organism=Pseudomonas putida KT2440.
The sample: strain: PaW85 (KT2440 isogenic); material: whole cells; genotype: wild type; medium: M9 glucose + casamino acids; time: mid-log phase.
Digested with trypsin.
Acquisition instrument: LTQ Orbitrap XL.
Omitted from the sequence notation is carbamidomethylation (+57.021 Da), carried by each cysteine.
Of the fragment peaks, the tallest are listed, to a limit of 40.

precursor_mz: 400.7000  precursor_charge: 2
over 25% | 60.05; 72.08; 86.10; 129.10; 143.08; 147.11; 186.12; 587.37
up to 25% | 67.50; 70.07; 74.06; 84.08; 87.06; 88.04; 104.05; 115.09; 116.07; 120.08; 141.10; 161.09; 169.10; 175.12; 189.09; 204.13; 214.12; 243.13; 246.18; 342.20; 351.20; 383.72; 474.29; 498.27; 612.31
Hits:
1. STNFFGK (prob. 0.99)
Mods: none
Theoretical neutral mass: 799.3865 Da
Mass error: -1.3 ppm
Bonds covered: 5 of 6
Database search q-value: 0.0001
Organism: Pseudomonas putida
Precursor neutral mass: 799.385 Da
Explained peaks: y1 at 147.11; y2 at 204.13; y3 at 351.20; y4 at 498.27; y5 at 612.31; b2 at 189.09; y1-18 at 129.10; y2-18 at 186.12; a1 at 60.05; a2 at 161.09; T immonium at 74.06; K-17 immonium at 84.08; N immonium at 87.06; F immonium at 120.08